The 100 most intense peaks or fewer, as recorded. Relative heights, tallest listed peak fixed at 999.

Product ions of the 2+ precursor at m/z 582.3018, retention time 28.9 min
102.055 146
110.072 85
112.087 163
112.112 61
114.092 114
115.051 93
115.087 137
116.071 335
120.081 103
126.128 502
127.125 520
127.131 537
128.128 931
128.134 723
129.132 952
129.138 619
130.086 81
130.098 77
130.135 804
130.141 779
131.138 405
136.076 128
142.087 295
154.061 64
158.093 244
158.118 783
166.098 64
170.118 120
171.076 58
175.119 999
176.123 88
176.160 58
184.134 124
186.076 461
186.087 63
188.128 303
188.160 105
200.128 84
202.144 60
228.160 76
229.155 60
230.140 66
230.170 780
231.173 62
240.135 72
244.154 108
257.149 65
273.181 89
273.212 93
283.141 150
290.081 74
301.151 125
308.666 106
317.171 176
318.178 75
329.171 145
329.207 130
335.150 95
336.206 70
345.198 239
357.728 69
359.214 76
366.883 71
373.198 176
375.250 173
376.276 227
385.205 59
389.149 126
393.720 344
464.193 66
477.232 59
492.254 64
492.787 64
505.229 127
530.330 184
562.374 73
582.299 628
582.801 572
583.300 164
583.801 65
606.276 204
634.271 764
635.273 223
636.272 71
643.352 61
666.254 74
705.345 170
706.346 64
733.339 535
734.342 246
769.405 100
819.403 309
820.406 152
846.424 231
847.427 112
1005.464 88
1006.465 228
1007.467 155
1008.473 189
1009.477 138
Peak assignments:
mz,ion
102.055,imm. E
112.087,imm. R-NH3
126.128,reporter
127.125,reporter
127.131,reporter
128.128,reporter
128.134,reporter
129.132,reporter
129.138,reporter
130.135,reporter
130.141,reporter
131.138,reporter
158.093,y1-NH3
175.119,y1
176.123,y1 iso1
230.170,whole tag
231.173,whole tag iso1
301.151,y2-NH3
345.198,b1
389.149,C[Carbamidomethyl]EV internal
477.232,a2
505.229,b2
530.330,y4
582.299,precursor++
582.801,precursor++ iso1
583.300,precursor++ iso2
583.801,precursor++ iso3
606.276,a3
634.271,b3
635.273,b3 iso1
636.272,b3 iso2
705.345,a4
706.346,a4 iso1
733.339,b4
734.342,b4 iso1
819.403,y6
820.406,y6 iso1
846.424,b5
847.427,b5 iso1
Match: [TMT6plex]-DC[Carbamidomethyl]EVIE[Methyl]R
Estimated probability: 90%
Mods: a TMT 6/10/11-plex tag on the N-terminus, carbamidomethylation on C2 and methylation on E6
Chemical formula: C45[13C]4H83N12[15N]O17S
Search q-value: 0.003
From protein: Dynamin-1-like protein (Dnm1l, Q8K1M6)
Position in protein: 643-649

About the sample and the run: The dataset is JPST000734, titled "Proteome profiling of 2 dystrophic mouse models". This one is from Mus musculus. Digestion enzyme: trypsin. Fragmentation by HCD; spectra measured on Q Exactive.